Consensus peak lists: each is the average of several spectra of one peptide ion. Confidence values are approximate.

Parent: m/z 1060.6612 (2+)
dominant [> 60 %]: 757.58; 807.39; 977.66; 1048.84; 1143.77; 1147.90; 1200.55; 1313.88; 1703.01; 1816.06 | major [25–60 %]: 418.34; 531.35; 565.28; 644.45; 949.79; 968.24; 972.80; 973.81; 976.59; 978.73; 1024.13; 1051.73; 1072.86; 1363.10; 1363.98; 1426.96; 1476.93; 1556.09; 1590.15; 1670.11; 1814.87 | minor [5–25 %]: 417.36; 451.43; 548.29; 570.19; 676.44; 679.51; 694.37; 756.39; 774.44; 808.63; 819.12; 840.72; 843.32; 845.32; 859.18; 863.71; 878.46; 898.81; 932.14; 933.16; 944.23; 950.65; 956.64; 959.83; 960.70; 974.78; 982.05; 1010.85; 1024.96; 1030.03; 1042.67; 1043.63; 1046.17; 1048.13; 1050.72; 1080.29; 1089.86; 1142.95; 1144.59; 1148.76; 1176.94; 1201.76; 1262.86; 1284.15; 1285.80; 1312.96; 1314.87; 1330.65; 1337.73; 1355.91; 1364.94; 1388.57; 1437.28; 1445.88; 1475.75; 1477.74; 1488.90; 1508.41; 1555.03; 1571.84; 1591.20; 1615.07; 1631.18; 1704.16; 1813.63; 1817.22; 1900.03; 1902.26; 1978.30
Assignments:
ion	m/z
b(1)	418.34
y(1)	451.43
b(2)	531.35
y(2)-NH3	548.29
y(2)	565.28
b(3)	644.45
y(3)-H2O	676.44
y(3)	694.37
b(4)	757.58
y(4)	807.39
b(5)-H2O	840.72
b(6)	973.81
b(6) 13C	974.78
y(6)	977.66
y(6) 13C	978.73
y(7)	1048.84
prec-H2O++	1051.73
b(7)	1072.86
b(8)	1143.77
b(8) 13C	1144.59
y(8)	1147.90
y(8) 13C	1148.76
b(9)	1200.55
y(9)	1262.86
b(10)	1313.88
b(10) 13C	1314.87
b(11)	1426.96
y(11)	1476.93
y(11) 13C	1477.74
b(12)	1556.09
y(12)	1590.15
y(12) 13C	1591.20
b(13)	1670.11
y(13)	1703.01
y(13) 13C	1704.16
Assignment: (itraq8)-LILLTDVAGILENK(itraq8), probability 99%
Modifications: an iTRAQ 8-plex tag on the N-terminus and an iTRAQ 8-plex tag on K14; Molecular formula: C83[13C]14H170N22[15N]2O27; Matched intensity: 56%; Bond coverage: 13 of 13; From protein: Acetylglutamate kinase, chloroplastic (NAGK, Q9SCL7); Organism: Arabidopsis thaliana

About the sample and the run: The sample under study is from Arabidopsis thaliana. Spectra were acquired by CID fragmentation. Low-resolution MS/MS; allow 0.5 m/z on fragment masses.